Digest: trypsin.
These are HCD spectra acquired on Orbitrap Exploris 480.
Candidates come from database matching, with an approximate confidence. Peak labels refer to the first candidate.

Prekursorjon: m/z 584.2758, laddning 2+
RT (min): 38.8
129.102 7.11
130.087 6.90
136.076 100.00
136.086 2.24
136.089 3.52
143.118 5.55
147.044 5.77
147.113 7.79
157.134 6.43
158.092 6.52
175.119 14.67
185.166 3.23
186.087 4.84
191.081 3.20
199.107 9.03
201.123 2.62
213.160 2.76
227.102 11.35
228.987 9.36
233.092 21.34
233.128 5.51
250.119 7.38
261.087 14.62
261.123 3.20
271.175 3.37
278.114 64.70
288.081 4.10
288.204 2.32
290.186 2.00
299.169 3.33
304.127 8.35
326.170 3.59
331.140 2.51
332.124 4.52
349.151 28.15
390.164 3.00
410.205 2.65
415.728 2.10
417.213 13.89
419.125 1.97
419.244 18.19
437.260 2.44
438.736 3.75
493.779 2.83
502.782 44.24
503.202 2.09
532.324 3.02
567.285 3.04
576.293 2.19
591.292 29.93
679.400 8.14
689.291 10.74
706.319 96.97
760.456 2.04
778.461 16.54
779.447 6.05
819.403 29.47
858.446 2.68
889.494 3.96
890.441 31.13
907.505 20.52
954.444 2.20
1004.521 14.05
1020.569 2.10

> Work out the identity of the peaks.
175.119  y1 +R
288.204  y2 +I
419.244  y3 +M
591.292  y5 +GD
706.319  y6 +N(+0.98)
819.403  y7 +I
410.205  y7^2
890.441  y8 +A
278.114  b2 +YN
349.151  b3 +A
158.092  y1-NH3
271.175  y2-NH3
689.291  y6-NH3
261.087  b2-NH3
331.140  b3-H2O
332.124  b3-NH3
250.119  a2
186.087  internal NA
288.081  internal N(+0.98)GD
299.169  internal NAI
419.125  internal N(+0.98)GDM
136.076  Y immonium

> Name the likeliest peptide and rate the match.
YNAIN(+0.98)GDMIR
Conf.: 0.99

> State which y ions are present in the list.
y1, y2, y3, y5, y6, y7 and y8.

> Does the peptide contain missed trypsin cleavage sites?
Count: 0.

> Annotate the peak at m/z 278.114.
The peak at m/z 278.114 comes from b2, that is, the first 2 residues (YN), charge 1+.